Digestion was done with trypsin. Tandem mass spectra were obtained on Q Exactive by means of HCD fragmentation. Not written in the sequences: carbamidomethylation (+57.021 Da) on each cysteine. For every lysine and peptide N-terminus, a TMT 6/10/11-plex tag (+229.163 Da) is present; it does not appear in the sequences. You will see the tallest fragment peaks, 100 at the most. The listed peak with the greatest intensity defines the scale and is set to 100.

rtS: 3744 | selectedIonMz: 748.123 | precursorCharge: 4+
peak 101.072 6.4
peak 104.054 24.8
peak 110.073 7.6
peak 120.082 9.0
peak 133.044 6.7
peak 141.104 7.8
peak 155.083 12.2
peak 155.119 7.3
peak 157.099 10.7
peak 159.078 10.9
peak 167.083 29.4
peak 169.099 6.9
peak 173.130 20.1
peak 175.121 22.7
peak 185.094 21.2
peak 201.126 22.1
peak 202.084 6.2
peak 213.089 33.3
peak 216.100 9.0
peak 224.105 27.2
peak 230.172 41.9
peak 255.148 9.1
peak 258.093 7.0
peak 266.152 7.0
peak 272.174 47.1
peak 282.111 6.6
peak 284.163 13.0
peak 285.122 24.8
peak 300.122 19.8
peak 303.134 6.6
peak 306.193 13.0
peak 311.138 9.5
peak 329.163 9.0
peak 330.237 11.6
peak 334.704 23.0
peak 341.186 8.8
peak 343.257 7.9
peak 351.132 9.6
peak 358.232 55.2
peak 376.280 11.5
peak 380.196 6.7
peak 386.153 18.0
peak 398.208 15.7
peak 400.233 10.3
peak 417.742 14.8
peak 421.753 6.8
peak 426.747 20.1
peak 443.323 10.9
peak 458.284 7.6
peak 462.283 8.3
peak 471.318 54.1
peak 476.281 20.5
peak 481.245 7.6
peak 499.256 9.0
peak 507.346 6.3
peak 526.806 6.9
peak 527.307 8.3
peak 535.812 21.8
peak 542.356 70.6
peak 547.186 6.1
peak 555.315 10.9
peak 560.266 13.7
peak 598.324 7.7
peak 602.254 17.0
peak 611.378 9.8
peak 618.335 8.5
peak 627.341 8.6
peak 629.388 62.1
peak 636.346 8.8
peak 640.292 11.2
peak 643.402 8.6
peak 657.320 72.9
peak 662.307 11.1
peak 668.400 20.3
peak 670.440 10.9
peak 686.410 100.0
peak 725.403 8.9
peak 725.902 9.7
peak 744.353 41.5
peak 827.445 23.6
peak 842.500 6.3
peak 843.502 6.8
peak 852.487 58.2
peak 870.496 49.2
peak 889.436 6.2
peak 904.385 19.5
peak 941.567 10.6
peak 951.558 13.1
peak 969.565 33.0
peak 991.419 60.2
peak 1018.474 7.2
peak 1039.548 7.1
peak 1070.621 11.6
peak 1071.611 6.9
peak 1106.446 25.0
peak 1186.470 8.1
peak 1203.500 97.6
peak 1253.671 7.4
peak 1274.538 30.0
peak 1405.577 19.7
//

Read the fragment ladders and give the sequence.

For the precursor at m/z 748.123 in charge state 4+, the neutral mass is 2988.463 Da.

y fragments, read from the C-terminus, starting with one water and one proton (19.018):
y1 175.121: +156.103 = R
y2 272.174: +97.053 = P
y3 400.233: +128.059 = Q
y4 560.266: +160.033 = C(+57.02)
y5 657.320: +97.054 = P
y6 744.353: +87.033 = S
y7 904.385: +160.032 = C(+57.02)
y8 991.419: +87.034 = S
y9 1106.446: +115.027 = D
y10 1203.500: +97.054 = P
y11 1274.538: +71.038 = A
y12 1405.577: +131.039 = M
MH+ - last y ion: 1583.89 = a gap, not read here

b-ion ladder, read starting at the N-terminus, from a single proton (1.007):
b1 358.232: +357.225 = Q with the terminal +229.16
b2 471.318: +113.086 = L/I
b3 542.356: +71.038 = A
b4 629.388: +87.032 = S
b5 686.410: +57.022 = G
b7 870.496: +184.086 = a gap that may be P + S (this step gives no order)
b8 969.565: +99.069 = V
b9 1070.621: +101.056 = T

Given the precursor mass, the b ion at 1070.621 and the y ion at 1405.577 break bonds that are 514.28 apart: a gap, not read here

The steps fix QLASG[184.086]VT[514.28]MAPDSCSPCQPR, where a mass stands for residues that they leave open. L stands for leucine or isoleucine, which have the same mass.

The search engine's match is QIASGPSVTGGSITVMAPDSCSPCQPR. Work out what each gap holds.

PS accounts for the 184.086 gap (calc. 184.085).
GGSITV accounts for the 514.28 gap (calc. 514.275).
Total: 2988.431 Da calculated, 2988.463 Da from the precursor.

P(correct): 99%
Fragment matches:
  175.121 y1
  272.174 y2
  400.233 y3
  560.266 y4
  657.320 y5
  329.163 y5(2+)
  744.353 y6
  904.385 y7
  991.419 y8
  1106.446 y9
  1203.500 y10
  602.254 y10(2+)
  1274.538 y11
  1405.577 y12
  358.232 b1
  471.318 b2
  542.356 b3
  629.388 b4
  686.410 b5
  870.496 b7
  969.565 b8
  1070.621 b9
  255.148 y2-NH3
  640.292 y5-NH3
  1186.470 y10-NH3
  611.378 b4-H2O
  668.400 b5-H2O
  852.487 b7-H2O
  951.558 b8-H2O
  1253.671 b12-H2O
  330.237 a1
  443.323 a2
  842.500 a7
  941.567 a8
  141.104 int(AP-CO)
  155.083 int(GP)
  157.099 int(PS-CO)
  159.078 int(AS)
  167.083 int(PS-H2O)
  169.099 int(AP)
  173.130 int(VT-CO)
  185.094 int(PS)
  201.126 int(VT)
  202.084 int(GGS)
  213.089 int(PD)
  216.100 int(ASG)
  258.093 int(PC)
  266.152 int(PSV-H2O)
  282.111 int(PDS-H2O)
  284.163 int(PSV)
  300.122 int(PDS)
  303.134 int(TGGS)
  341.186 int(GPSV)
  386.153 int(PCQ)
  499.256 int(PSVTGG)
  547.186 int(PDSCS)
  101.072 imm(Q)
  104.054 imm(M)
  133.044 imm(C(cam))
  230.172 cleaved tag
  843.502 a7 M+1